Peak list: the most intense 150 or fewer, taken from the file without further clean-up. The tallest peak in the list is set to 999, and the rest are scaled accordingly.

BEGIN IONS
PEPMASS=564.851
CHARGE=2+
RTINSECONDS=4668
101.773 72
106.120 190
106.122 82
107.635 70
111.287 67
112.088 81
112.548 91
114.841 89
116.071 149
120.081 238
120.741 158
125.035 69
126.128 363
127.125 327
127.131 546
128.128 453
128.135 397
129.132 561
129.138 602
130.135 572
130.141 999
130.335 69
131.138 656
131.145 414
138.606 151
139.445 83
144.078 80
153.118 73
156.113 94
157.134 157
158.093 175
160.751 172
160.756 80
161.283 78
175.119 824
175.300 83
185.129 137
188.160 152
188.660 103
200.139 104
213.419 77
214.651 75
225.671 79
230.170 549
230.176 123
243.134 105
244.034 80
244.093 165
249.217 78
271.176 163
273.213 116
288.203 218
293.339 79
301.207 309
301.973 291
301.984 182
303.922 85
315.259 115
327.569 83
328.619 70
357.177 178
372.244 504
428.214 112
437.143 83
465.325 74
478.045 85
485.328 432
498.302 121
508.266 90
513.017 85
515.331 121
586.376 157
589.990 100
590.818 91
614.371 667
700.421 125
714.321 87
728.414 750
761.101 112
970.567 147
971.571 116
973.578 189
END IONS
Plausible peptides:
1) (tmt)-AAIENILR (very strong, 99%)
Modifications: a TMT 6/10/11-plex tag on the N-terminus
Bonds covered: 7 of 7
Organism: Drosophila melanogaster
Measured neutral mass: 1127.687 Da
Residues whose order the peaks leave open: none
Assigned peaks: R-NH3 immonium at 112.09, reporter at 126.13, reporter at 127.13, reporter at 127.13, reporter at 128.13, reporter at 128.14, reporter at 129.13, reporter at 129.14, reporter at 130.14, reporter at 130.14, reporter at 131.14, reporter at 131.15, y1-NH3 at 158.09, y1 at 175.12, whole tag at 230.17, y2-NH3 at 271.18, a1 at 273.21, y2 at 288.20, b1 at 301.21, int. IEN at 357.18, b2 at 372.24, int. AIEN at 428.21, b3 at 485.33, y4-NH3 at 498.30, y4 at 515.33, a4 at 586.38, b4 at 614.37, a5 at 700.42, b5 at 728.41

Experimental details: The sample was obtained from Drosophila melanogaster. The sample: material: whole embryos; time: 3-5 h after egg laying (post-MZT); extract: iPOND streptavidin pull-down of EdU-labelled nascent chromatin; multiplexed conditions: EdU pulse and thymidine chase replicates. The proteins underwent trypsin digestion. Which fragmentation method? HCD.